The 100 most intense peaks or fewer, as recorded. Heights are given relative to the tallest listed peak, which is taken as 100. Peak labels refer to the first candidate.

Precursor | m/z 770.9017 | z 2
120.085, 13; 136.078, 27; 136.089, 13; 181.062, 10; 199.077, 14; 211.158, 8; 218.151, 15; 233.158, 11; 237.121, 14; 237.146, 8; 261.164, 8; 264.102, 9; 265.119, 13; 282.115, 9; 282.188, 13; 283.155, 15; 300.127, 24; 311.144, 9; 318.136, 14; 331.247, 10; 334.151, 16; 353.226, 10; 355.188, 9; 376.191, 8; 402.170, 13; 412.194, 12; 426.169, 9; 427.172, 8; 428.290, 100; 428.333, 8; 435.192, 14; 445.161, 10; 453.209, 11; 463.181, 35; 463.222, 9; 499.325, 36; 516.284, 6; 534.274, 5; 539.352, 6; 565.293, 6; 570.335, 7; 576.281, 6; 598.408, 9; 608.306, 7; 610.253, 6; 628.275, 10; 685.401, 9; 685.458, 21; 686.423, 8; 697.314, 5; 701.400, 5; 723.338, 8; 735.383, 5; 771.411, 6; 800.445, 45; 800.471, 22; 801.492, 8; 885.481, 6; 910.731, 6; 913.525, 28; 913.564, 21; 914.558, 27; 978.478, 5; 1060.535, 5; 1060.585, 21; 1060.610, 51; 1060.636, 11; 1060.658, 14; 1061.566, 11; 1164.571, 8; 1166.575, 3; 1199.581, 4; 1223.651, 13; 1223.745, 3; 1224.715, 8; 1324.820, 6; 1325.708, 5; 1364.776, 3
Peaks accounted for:
m/z 218.151: y2
m/z 331.247: y3
m/z 428.290: y4
m/z 499.325: y5
m/z 598.408: y6
m/z 685.401: y7
m/z 800.445: y8
m/z 913.525: y9
m/z 1060.610: y10
m/z 1223.651: y11
m/z 318.136: b3
m/z 628.275: b5
m/z 199.077: b2-18
m/z 300.127: b3-18
m/z 463.181: b4-18
m/z 610.253: b5-18
m/z 723.338: b6-18
m/z 237.121: int TY-28
m/z 261.164: int FL
m/z 265.119: int TY
m/z 282.188: int API
m/z 311.144: int YF
m/z 353.226: int APIA
m/z 376.191: int FLD
m/z 412.194: int TYF
m/z 463.222: int FLDS
m/z 136.078: Y immonium
Candidates: {"ESTYFLDSVAPIAK": "99%"}
Mods: none; Intensity explained: 53%; Observed mass: 1539.789 Da

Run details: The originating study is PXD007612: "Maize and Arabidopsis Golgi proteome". Species in the dataset: Arabidopsis thaliana and Zea mays. Proteolysis was carried out with trypsin. The spectra were recorded on TripleTOF 5600.